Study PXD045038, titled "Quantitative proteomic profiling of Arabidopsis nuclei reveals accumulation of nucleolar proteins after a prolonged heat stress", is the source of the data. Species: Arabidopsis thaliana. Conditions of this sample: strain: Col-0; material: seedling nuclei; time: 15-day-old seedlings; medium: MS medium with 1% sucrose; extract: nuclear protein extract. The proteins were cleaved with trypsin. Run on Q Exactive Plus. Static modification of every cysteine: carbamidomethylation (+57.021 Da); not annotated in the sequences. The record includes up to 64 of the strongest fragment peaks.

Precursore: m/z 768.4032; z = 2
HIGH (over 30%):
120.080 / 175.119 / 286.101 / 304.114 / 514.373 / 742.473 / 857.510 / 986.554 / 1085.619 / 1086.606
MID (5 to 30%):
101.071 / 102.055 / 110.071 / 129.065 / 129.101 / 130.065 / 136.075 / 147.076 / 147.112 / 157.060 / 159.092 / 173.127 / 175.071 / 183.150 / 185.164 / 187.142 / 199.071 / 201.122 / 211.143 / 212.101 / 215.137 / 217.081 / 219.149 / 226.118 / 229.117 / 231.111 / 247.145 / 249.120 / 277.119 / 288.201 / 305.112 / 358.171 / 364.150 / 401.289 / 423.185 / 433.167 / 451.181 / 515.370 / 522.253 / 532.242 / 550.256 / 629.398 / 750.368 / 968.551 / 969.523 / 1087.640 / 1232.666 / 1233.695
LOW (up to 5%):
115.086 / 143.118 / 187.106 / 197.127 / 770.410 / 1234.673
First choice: SSEFVEDIDLLIR
Probability: 99%
Alternatives: none found
Molecular formula: C68H110N16O24
Precursor error: +2.6 ppm
Backbone bonds with an ion: 11 of 12
Measured neutral mass: 1534.792 Da
Residues whose order the peaks leave open: none
Ion assignments:
ion	m/z
y8	986.554
b3-H2O	286.101
b3	304.114
y9	1085.619
imm(F)	120.080
y7	857.510
y1	175.119
y4	514.373
y6	742.473
b4	451.181
imm(E)	102.055
b2-H2O	157.060
y5	629.398
b2	175.071
int EF	277.119
int FV-CO	219.149
a4	423.185
y2	288.201
a2	147.076
y3	401.289
int FV	247.145
b4-H2O	433.167
int VE-CO	201.122
int SEF	364.150
int VE	229.117
y8-H2O	968.551
int SE	217.081
int SE-H2O	199.071
y8-NH3	969.523
a5	522.253
b5-H2O	532.242
b5	550.256